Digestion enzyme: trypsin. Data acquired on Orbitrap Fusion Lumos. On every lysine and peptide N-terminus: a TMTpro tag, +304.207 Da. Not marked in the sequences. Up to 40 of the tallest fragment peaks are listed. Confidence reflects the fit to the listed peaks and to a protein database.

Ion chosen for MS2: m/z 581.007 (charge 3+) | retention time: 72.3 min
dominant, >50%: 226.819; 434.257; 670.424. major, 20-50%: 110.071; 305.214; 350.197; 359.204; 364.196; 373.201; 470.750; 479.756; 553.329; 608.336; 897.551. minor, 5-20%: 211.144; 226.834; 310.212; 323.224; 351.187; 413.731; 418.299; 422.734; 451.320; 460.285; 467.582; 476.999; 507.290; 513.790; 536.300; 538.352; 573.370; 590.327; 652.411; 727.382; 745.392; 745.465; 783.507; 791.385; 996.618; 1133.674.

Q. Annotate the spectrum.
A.
460.285 → y4
573.370 → y5
670.424 → y6
783.507 → y7
897.551 → y8
996.618 → y9
1133.674 → y10
507.290 → b1
608.336 → b2
745.392 → b3
373.201 → b3²⁺
422.734 → b4²⁺
479.756 → b5²⁺
536.300 → b6²⁺
652.411 → y6-H2O
590.327 → b2-H2O
727.382 → b3-H2O
364.196 → b3-H2O²⁺
413.731 → b4-H2O²⁺
470.750 → b5-H2O²⁺
211.144 → int IP
310.212 → int PLV
110.071 → H immonium
305.214 → tag ion

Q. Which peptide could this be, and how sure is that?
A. {"W[+15.9949]THVNIPLVVSR": "90%"}

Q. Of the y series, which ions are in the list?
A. y4, y5, y6, y7, y8, y9 and y10.

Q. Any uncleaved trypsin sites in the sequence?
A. Count: 0.